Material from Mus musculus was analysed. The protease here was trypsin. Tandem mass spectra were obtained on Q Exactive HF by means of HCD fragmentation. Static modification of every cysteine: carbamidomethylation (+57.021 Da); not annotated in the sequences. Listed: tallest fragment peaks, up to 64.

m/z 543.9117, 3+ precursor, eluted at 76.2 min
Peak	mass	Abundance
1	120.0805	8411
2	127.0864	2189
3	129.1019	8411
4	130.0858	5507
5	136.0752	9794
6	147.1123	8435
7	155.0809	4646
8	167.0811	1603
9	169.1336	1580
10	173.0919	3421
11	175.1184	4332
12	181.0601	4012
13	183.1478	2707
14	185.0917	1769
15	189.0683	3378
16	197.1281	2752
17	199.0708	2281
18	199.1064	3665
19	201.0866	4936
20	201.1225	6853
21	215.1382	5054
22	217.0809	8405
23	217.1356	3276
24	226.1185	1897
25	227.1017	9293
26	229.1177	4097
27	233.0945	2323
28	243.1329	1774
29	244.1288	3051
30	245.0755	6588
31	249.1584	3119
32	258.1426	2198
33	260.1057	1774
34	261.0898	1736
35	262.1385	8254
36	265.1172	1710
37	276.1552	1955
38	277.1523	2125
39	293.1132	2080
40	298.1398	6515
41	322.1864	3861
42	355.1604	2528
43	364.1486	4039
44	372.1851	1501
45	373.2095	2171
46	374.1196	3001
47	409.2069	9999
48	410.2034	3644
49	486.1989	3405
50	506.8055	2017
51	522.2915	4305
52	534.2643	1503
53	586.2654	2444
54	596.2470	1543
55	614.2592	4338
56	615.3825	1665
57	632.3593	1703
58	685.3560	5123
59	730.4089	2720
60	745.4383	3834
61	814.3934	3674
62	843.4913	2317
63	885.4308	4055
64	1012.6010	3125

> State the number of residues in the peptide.
A total of 15 residues.

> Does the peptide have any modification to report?
The answer is no.

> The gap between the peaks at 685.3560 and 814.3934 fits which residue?
Spacing 129.0374 -> glutamate (E), residue mass 129.0426.

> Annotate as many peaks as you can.
120.0805 [immonium F], 129.1019 [y1-H2O], 130.0858 [y1-NH3], 136.0752 [immonium Y], 147.1123 [y1], 189.0683 [b2], 226.1185 [int. GAP], 244.1288 [y2-H2O], 260.1057 [b3], 262.1385 [y2], 298.1398 [int. APE], 355.1604 [int. GAPE], 364.1486 [int. AEY], 409.2069 [y3], 486.1989 [b5], 522.2915 [y4], 586.2654 [a7], 596.2470 [b7-H2O], 614.2592 [b7], 685.3560 [y5], 814.3934 [y6], 885.4308 [y7]

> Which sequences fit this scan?
MGAPEAGMAEYLFDK
P(correct): 99%
Probably co-isolated: DEEMIGPILDKLEK [z=3] - 245.0755 [b2], 276.1552 [y2], 374.1196 [b3], 632.3593 [y5], 745.4383 [y6], 1012.6010 [y9]